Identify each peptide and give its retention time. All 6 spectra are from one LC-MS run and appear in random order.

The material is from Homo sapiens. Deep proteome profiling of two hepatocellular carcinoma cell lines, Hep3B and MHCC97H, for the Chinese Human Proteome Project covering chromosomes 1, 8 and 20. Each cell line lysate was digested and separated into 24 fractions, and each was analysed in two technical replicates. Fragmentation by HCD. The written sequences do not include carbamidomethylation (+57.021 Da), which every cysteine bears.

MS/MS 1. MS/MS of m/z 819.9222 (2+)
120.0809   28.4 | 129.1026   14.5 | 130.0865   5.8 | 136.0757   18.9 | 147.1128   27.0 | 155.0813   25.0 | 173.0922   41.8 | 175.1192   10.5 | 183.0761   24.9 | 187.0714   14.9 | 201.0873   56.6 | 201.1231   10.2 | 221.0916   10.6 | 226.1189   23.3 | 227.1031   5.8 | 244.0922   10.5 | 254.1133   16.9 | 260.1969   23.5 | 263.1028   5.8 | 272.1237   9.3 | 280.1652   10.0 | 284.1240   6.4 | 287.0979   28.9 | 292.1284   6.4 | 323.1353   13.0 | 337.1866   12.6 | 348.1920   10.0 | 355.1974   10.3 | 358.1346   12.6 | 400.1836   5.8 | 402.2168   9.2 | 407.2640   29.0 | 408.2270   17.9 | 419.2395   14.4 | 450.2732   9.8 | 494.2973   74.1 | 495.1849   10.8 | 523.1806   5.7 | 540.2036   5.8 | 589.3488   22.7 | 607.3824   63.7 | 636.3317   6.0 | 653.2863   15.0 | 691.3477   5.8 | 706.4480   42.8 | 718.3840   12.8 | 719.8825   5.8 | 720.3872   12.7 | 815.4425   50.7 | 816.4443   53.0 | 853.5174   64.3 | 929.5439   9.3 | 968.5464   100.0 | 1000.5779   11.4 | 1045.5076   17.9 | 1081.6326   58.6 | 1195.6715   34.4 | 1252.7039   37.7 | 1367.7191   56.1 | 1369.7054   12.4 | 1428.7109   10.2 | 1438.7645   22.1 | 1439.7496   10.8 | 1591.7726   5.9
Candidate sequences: {"EAAN(deam)GNLDFVLSFLK": "99%"}
Fragment annotation: [(120.0809, "imm. F"), (129.1026, "y1-H2O"), (130.0865, "y1-NH3"), (147.1128, "y1"), (173.0922, "a2"), (183.0761, "b2-H2O"), (187.0714, "int. AN(deam)"), (201.0873, "b2"), (201.1231, "int. LS"), (244.0922, "int. AN(deam)G"), (254.1133, "b3-H2O"), (260.1969, "y2"), (263.1028, "int. DF"), (272.1237, "b3"), (287.0979, "int. N(deam)GN"), (348.1920, "int. LSF"), (358.1346, "int. AN(deam)GN"), (400.1836, "int. N(deam)GNL"), (407.2640, "y3"), (494.2973, "y4"), (540.2036, "b6-H2O"), (607.3824, "y5"), (653.2863, "b7-H2O"), (706.4480, "y6"), (719.8825, "y13²⁺"), (853.5174, "y7"), (968.5464, "y8"), (1081.6326, "y9"), (1195.6715, "y10"), (1252.7039, "y11"), (1367.7191, "y12"), (1438.7645, "y13")]
tR = 53.5 min

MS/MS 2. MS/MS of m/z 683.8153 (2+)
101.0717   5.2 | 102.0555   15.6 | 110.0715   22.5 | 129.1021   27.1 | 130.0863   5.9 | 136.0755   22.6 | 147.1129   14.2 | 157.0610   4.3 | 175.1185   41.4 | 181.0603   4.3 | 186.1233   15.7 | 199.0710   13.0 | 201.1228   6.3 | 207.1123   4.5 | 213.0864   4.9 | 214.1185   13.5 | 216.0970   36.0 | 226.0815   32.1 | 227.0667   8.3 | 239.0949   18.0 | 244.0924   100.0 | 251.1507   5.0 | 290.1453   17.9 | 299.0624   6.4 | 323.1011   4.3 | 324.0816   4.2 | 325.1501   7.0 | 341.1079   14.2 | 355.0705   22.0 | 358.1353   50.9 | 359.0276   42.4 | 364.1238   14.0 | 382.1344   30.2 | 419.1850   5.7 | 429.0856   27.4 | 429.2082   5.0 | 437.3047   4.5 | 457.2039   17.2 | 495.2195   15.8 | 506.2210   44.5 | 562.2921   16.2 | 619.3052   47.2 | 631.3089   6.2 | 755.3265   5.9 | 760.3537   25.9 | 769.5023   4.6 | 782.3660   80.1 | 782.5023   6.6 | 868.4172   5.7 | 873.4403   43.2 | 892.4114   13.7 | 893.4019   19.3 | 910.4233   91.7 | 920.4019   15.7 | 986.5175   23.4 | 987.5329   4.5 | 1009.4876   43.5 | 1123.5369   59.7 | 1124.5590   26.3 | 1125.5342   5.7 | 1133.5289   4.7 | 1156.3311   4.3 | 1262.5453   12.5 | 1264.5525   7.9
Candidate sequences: {"NENVQYLSEDR": "99%"}
Fragment annotation: [(101.0717, "imm. Q"), (102.0555, "imm. E"), (136.0755, "imm. Y"), (175.1185, "y1"), (186.1233, "int. NV-CO"), (201.1228, "int. LS"), (214.1185, "int. NV"), (216.0970, "a2"), (226.0815, "b2-H2O"), (227.0667, "b2-NH3"), (244.0924, "b2"), (290.1453, "y2"), (341.1079, "b3-NH3"), (358.1353, "b3"), (419.1850, "y3"), (429.2082, "a4"), (457.2039, "b4"), (506.2210, "y4"), (619.3052, "y5"), (782.3660, "y6"), (892.4114, "y7-H2O"), (893.4019, "y7-NH3"), (910.4233, "y7"), (1009.4876, "y8"), (1123.5369, "y9")]
tR = 20.4 min

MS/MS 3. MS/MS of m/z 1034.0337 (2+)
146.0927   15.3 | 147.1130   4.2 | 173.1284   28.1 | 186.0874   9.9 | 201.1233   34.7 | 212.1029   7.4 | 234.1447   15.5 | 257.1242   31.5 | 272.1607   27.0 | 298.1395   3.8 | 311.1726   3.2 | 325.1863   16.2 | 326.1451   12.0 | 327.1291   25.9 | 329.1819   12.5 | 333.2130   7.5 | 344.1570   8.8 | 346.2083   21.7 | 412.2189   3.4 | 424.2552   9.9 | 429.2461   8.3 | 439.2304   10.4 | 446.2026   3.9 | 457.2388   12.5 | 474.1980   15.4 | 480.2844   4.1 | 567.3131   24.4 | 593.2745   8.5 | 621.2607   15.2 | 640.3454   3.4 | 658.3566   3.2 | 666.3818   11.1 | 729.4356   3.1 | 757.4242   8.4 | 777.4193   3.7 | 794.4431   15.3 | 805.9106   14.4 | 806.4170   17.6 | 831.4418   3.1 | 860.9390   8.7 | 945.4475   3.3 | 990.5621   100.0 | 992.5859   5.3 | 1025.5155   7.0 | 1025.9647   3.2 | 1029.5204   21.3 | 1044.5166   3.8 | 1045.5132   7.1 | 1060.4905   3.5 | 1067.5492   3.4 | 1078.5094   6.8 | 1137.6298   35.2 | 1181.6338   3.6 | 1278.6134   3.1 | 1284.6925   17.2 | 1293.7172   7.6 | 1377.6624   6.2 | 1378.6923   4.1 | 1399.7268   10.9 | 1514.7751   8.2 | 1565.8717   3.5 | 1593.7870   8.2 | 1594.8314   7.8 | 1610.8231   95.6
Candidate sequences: {"SIAGQPNDFFPVQVSFVSK": "99%"}
Fragment annotation: [(147.1130, "y1"), (173.1284, "a2"), (186.0874, "int. GQ"), (201.1233, "b2"), (212.1029, "int. PN"), (234.1447, "y2"), (257.1242, "int. AGQ"), (272.1607, "b3"), (311.1726, "b4-H2O"), (325.1863, "int. PVQ"), (327.1291, "int. PND"), (329.1819, "b4"), (333.2130, "y3"), (424.2552, "int. PVQV"), (429.2461, "a5"), (439.2304, "b5-H2O"), (457.2388, "b5"), (474.1980, "int. PNDF"), (480.2844, "y4"), (567.3131, "y5"), (658.3566, "int. PVQVSF"), (666.3818, "y6"), (777.4193, "y7-NH3"), (794.4431, "y7"), (805.9106, "y14²⁺"), (806.4170, "y14²⁺ iso1"), (860.9390, "y15-H2O²⁺"), (990.5621, "y9"), (1025.5155, "prec-NH3²⁺"), (1137.6298, "y10"), (1284.6925, "y11"), (1399.7268, "y12"), (1593.7870, "y14-NH3"), (1610.8231, "y14")]
tR = 44.5 min

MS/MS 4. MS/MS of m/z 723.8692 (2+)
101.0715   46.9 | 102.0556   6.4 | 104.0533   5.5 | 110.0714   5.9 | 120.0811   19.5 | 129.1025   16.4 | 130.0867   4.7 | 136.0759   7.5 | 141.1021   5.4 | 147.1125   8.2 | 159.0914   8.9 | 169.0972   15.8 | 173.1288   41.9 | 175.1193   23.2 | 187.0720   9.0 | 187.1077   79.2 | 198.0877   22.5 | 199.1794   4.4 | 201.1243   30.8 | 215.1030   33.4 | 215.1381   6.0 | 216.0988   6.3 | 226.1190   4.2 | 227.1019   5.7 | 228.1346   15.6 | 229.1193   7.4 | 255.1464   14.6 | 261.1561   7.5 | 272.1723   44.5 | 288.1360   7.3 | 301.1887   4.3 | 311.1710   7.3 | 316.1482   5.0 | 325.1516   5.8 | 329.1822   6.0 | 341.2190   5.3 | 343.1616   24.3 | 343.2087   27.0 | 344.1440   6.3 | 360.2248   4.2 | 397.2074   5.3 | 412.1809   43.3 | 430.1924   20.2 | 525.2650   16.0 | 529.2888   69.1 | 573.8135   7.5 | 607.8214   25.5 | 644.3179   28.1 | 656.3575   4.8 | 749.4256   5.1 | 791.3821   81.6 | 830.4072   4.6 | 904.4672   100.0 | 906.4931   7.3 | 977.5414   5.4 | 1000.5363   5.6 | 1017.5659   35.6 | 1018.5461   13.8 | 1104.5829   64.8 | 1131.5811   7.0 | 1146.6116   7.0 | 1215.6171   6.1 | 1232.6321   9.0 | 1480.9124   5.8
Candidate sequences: {"DVQSLLFDWAPR": "99%"}
Fragment annotation: [(101.0715, "imm. Q"), (120.0811, "imm. F"), (141.1021, "int. AP-CO"), (159.0914, "imm. W"), (169.0972, "int. AP"), (173.1288, "int. SL-CO"), (175.1193, "y1"), (187.1077, "a2"), (198.0877, "int. QS-H2O"), (201.1243, "int. SL"), (215.1030, "b2"), (216.0988, "int. QS"), (228.1346, "int. VQ"), (255.1464, "y2-NH3"), (272.1723, "y2"), (311.1710, "int. QSL-H2O"), (325.1516, "b3-H2O"), (329.1822, "int. QSL"), (343.1616, "b3"), (343.2087, "y3"), (412.1809, "b4-H2O"), (430.1924, "b4"), (525.2650, "b5-H2O"), (529.2888, "y4"), (607.8214, "y10-H2O²⁺"), (644.3179, "y5"), (656.3575, "b6"), (791.3821, "y6"), (904.4672, "y7"), (1104.5829, "y9"), (1215.6171, "y10-NH3"), (1232.6321, "y10")]
tR = 51.8 min

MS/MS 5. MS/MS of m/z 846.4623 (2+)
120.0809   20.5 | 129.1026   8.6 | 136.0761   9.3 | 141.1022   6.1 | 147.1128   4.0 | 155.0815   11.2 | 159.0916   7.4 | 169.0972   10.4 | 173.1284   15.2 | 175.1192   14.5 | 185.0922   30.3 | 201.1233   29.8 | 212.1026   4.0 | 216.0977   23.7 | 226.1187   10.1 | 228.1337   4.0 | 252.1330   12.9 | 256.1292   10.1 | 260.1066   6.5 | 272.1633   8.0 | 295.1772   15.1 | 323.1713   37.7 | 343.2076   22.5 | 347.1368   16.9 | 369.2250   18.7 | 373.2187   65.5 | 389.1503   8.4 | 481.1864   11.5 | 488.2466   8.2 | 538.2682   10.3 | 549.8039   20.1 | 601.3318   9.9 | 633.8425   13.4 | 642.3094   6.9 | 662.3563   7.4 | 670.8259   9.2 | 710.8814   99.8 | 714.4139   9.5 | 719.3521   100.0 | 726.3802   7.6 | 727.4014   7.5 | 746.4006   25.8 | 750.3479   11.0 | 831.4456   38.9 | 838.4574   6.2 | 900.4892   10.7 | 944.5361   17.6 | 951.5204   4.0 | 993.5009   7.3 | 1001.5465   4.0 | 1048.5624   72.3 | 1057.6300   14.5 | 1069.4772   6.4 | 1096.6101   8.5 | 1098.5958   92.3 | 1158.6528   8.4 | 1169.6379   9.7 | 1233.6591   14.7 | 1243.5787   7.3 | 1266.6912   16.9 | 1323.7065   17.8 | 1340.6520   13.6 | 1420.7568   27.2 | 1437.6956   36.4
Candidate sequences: {"SLAPGPAPTWLLDPTR": "99%"}
Fragment annotation: [(141.1022, "int. AP-CO"), (155.0815, "int. PG"), (159.0916, "imm. W"), (169.0972, "int. AP"), (173.1284, "a2"), (175.1192, "y1"), (201.1233, "b2"), (226.1187, "int. APG"), (252.1330, "int. PGP"), (272.1633, "b3"), (323.1713, "int. APGP"), (373.2187, "y3"), (488.2466, "y4"), (549.8039, "y9²⁺"), (601.3318, "y5"), (633.8425, "y11²⁺"), (662.3563, "y12²⁺"), (710.8814, "y13²⁺"), (714.4139, "y6"), (726.3802, "int. PTWLLD"), (746.4006, "y14²⁺"), (900.4892, "y7"), (1001.5465, "y8"), (1098.5958, "y9"), (1169.6379, "y10"), (1266.6912, "y11"), (1323.7065, "y12"), (1420.7568, "y13")]
tR = 43.2 min

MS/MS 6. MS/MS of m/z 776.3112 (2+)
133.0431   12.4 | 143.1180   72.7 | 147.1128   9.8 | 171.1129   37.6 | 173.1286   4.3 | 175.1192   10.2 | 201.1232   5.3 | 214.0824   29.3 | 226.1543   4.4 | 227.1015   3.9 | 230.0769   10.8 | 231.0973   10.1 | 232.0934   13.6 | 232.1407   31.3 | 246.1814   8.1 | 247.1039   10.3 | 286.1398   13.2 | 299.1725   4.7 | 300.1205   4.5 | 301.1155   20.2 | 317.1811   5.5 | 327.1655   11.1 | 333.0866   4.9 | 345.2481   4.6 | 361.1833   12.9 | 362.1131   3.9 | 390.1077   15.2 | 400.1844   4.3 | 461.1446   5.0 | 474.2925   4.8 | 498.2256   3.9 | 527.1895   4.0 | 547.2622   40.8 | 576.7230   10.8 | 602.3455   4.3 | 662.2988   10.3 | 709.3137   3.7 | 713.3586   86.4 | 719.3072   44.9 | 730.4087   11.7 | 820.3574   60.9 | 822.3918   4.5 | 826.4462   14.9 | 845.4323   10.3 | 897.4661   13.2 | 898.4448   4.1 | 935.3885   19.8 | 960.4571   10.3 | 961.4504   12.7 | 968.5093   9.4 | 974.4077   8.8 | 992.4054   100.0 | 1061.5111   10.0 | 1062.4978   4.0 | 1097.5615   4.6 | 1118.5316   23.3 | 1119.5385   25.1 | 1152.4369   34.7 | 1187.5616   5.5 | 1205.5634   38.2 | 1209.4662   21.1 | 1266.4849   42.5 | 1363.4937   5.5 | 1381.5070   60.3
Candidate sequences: {"AVDGGCGDTGDWEGR": "99%"}
Fragment annotation: [(133.0431, "imm. C(cam)"), (143.1180, "a2"), (171.1129, "b2"), (175.1192, "y1"), (230.0769, "int. DGG"), (232.1407, "y2"), (286.1398, "b3"), (333.0866, "int. CGD"), (361.1833, "y3"), (390.1077, "int. DGGC"), (400.1844, "b5"), (547.2622, "y4"), (576.7230, "y10²⁺"), (719.3072, "y6"), (820.3574, "y7"), (935.3885, "y8"), (992.4054, "y9"), (1152.4369, "y10"), (1209.4662, "y11"), (1266.4849, "y12"), (1363.4937, "y13-H2O"), (1381.5070, "y13")]
Probable second peptide in the scan: GSSLSGTDDGAQEVVK (2+, m/z 775.37): y1 147.1128, b3 232.0934, y2 246.1814, y3 345.2481, y4 474.2925, y7 730.4087, y8 845.4323, y10 1061.5111, y11 1118.5316, y12 1205.5634
tR = 19.3 min